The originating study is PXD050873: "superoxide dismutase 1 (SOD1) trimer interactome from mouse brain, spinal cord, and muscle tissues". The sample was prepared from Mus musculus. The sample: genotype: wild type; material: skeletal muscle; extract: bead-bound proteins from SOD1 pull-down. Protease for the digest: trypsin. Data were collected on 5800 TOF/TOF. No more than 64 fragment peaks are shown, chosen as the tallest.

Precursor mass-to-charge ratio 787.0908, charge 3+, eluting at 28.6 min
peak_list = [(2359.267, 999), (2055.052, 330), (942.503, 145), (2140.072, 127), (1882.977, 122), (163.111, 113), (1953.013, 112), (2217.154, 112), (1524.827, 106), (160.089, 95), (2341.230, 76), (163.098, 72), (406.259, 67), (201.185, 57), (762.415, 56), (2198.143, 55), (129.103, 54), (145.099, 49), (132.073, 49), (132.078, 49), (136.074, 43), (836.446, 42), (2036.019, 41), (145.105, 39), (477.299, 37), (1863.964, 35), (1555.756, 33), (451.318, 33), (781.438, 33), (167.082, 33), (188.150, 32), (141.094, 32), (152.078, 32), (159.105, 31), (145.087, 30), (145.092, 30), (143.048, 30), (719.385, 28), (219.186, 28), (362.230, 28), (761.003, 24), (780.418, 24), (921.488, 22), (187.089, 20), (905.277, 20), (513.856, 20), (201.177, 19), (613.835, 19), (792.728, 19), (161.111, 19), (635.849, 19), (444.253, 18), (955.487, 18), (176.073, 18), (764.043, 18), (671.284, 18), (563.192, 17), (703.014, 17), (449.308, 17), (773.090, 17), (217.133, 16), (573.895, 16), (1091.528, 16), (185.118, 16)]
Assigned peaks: y1 at 451.318, y10 2+ at 762.415, y13 at 1882.977, b1 at 406.259, b2 at 477.299, b5 at 836.446, b8 2+ at 613.835, b10 2+ at 719.385, a2 at 449.308, prec at 2359.267
Top hit: [iTRAQ8plex]-TAPFDSRFPNQNQTK[iTRAQ8plex] (prob. 90%)
Intensity explained: 36% | Source protein: Cytochrome c oxidase subunit 6B1 (Cox6b1, P56391) | Residues: 14-28